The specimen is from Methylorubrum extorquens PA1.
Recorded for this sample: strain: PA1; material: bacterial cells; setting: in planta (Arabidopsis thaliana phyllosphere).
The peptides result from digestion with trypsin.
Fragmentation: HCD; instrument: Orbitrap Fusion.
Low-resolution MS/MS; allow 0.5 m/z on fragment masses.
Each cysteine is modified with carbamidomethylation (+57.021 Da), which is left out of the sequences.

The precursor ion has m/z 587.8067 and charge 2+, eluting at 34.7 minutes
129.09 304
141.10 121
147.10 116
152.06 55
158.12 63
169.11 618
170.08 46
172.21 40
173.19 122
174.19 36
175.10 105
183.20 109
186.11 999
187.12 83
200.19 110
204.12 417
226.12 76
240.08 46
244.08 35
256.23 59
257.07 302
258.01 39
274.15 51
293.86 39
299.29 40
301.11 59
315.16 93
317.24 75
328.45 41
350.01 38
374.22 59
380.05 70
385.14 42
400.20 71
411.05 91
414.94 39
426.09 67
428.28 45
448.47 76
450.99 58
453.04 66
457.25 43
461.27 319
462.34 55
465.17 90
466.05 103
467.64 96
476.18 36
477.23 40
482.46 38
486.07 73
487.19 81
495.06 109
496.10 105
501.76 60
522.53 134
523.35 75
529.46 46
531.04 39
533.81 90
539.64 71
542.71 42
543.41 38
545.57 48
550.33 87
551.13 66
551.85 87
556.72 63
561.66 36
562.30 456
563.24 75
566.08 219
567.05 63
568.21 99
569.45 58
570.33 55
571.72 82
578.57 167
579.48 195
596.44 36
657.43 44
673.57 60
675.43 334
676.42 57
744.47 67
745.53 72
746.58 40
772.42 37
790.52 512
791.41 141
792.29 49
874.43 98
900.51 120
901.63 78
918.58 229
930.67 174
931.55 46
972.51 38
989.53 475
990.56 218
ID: GQAQDLTSGLGK
Confidence: 99%
PTMs: none
Elemental formula: C48H83N15O19
Calculated mass: 1173.5990 Da
Matched intensity: 55%
Observed mass: 1173.599 Da
Order taken from the database: G1-Q2
Interpreted peaks: y1-H2O+ (129.09) | y1+ (147.10) | a2+ (158.12) | b2-NH3+ (169.11) | b2+ (186.11) | y2+ (204.12) | b3-NH3+ (240.08) | b3+ (257.07) | y3-H2O+ (299.29) | y3+ (317.24) | y4+ (374.22) | b4+ (385.14) | y5+ (461.27) | y5+ iso1 (462.34) | y11-H2O++ (550.33) | y6+ (562.30) | y6+ iso1 (563.24) | y7-H2O+ (657.43) | y7+ (675.43) | y7+ iso1 (676.42) | y8-H2O+ (772.42) | y8+ (790.52) | y8+ iso1 (791.41) | y9-H2O+ (900.51) | y9-H2O+ iso1 (901.63) | y9+ (918.58) | y10-NH3+ (972.51) | y10+ (989.53) | y10+ iso1 (990.56)